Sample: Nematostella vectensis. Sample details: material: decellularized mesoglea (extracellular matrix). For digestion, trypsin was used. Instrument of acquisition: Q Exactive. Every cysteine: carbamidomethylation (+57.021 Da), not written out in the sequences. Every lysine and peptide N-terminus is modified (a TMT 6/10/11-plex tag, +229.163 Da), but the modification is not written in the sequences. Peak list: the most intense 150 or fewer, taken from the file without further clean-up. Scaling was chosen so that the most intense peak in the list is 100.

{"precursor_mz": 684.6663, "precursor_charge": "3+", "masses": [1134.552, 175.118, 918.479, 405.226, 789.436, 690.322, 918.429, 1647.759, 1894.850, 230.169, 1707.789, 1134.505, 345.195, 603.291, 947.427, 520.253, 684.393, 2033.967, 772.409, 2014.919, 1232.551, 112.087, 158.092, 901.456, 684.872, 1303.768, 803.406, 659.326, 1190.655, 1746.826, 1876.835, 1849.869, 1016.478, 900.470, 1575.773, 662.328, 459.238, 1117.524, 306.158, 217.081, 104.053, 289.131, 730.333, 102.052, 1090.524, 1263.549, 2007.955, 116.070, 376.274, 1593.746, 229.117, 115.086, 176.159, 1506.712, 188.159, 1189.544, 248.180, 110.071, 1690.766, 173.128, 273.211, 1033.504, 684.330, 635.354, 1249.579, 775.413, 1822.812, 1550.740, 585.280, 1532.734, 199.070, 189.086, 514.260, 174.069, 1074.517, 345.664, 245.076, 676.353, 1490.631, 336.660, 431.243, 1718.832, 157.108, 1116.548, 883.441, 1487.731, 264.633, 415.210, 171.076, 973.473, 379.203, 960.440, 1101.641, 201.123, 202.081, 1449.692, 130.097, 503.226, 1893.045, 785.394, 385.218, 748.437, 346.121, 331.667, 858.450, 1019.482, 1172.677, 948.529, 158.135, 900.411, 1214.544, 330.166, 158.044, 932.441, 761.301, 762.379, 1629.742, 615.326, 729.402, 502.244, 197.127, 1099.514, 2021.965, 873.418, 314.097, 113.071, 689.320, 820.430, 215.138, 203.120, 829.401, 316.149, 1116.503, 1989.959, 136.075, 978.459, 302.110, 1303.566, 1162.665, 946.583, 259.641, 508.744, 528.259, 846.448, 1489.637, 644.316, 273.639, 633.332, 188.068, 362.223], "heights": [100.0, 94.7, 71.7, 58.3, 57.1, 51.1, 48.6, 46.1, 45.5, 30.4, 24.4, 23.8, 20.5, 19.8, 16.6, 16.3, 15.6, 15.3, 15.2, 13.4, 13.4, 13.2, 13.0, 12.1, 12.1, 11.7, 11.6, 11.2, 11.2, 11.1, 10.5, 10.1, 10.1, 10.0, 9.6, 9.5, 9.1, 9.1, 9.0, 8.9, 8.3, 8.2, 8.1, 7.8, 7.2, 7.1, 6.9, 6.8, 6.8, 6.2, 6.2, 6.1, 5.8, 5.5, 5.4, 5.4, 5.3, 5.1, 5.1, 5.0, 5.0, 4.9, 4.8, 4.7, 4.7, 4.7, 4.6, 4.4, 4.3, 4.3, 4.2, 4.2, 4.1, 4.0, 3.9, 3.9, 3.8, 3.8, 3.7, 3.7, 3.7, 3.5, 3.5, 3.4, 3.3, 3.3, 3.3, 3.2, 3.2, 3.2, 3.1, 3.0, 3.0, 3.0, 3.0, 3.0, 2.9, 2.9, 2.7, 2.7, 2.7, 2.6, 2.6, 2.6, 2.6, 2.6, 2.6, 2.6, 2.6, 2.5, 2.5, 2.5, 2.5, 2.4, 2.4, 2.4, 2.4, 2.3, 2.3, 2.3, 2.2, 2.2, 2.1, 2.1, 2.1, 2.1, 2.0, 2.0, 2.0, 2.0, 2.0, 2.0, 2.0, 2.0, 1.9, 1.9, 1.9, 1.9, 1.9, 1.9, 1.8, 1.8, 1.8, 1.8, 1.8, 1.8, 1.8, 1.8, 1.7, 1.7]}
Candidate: DNSGSIDTDELRDVMR
Estimated probability: 99%
Modified residues: only the fixed ones; Theoretical neutral mass: 2050.9792 Da; Intensity explained: 70%; Species: Nematostella vectensis; Stretches of unproven order: none
Annotation: 1134.552: y9+; 175.118: y1+; 918.479: y7+; 405.226: y3+; 789.436: y6+; 690.322: b5+; 918.429: b7+; 1647.759: b13+; 230.169: cleaved tag; 1707.789: y15+; 1134.505: b9+; 345.195: b1+; 603.291: b4+; 520.253: y4+; 772.409: y6-NH3+; 1232.551: y10-NH3+; 112.087: immonium R-NH3; 158.092: y1-NH3+; 901.456: y7-NH3+; 803.406: b6+; 659.326: y5-NH3+; 1746.826: b14+; 1016.478: y8-NH3+; 900.470: y7-H2O+; 662.328: a5+; 459.238: b2+; 1117.524: y9-NH3+; 306.158: y2+; 217.081: int. DT; 104.053: immonium M; 289.131: y2-NH3+; 1263.549: b10+; 1593.746: y14+; 229.117: int. ID; 1506.712: y13+; 1690.766: y15-NH3+; 173.128: int. SI-CO; 1033.504: y8+; 1249.579: y10+; 775.413: a6+; 585.280: b4-H2O+; 1532.734: b12+; 199.070: int. DT-H2O; 189.086: int. DT-CO; 514.260: int. DELR; 245.076: int. DE; 676.353: y5+; 431.243: a2+; 1718.832: a14+; 157.108: y1-H2O+; 1116.548: y9-H2O+; 201.123: int. SI; 202.081: int. NS; 1449.692: y12+; 503.226: y4-NH3+; 785.394: b6-H2O+; 385.218: int. LRD; 346.121: int. TDE; 1019.482: b8+; 330.166: y5-NH3++; 1629.742: b13-H2O+; 502.244: y4-H2O+; 316.149: int. SID; 1116.503: b9-H2O+; 508.744: y8-NH3++; 528.259: b3-H2O+